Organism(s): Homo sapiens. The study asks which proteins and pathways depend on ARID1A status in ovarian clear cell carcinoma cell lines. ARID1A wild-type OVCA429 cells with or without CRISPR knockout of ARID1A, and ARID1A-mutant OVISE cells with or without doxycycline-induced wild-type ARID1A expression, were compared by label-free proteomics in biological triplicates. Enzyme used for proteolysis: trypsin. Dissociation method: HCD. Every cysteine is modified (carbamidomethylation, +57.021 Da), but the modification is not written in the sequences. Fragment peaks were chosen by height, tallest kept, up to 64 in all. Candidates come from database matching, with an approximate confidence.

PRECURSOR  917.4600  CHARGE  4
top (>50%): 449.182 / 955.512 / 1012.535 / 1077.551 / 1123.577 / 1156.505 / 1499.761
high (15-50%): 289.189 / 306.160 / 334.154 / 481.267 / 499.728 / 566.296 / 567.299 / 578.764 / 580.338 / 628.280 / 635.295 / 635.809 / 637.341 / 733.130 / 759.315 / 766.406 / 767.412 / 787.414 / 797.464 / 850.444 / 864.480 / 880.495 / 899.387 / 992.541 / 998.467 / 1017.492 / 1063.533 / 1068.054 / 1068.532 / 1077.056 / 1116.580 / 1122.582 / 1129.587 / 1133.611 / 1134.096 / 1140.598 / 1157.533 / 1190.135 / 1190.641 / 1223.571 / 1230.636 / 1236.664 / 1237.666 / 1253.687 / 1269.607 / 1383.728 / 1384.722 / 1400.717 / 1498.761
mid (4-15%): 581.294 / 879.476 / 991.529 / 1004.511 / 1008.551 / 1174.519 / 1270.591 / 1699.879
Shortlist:
* PQECLMGTVGTLLLENPLGQNGLTHQGLLYEAAK isolated at M+1 | 70%
* PQECLMGTVGTLLLEN(deam)PLGQNGLTHQGLLYEAAK | 20%
Protein: Isoleucine--tRNA ligase, cytoplasmic (IARS1, P41252)
Protein positions: 1183-1216
Organism: Homo sapiens
Observed mass: 3665.811 Da (M+1 peak)
Peak assignments (best match):
289.189 y3
567.299 y16+++
581.294 y5
628.280 b5
637.341 y18+++
759.315 b6
850.444 y16++
864.480 y8
899.387 b8-H2O
955.512 y18++
992.541 y9
1012.535 y19++
1068.054 y20-H2O++
1068.532 y20-NH3++
1077.056 y20++
1077.551 y20++ isotope
1129.587 y10
1133.611 y21++
1156.505 b11-H2O
1174.519 b11
1190.135 y22++
1190.641 y22++ isotope
1230.636 y11
1237.666 y23-H2O++
1269.607 b12-H2O
1270.591 b12-NH3
1383.728 y13-NH3
1384.722 y13-NH3 isotope
1400.717 b13
1699.879 y16
Another precursor seems to contribute: FWDFIDQLSINTFGK, 2+, precursor 915.96. Ions: b2 334.154, b3 449.182, y5 566.296, y7 766.406, y10 1122.582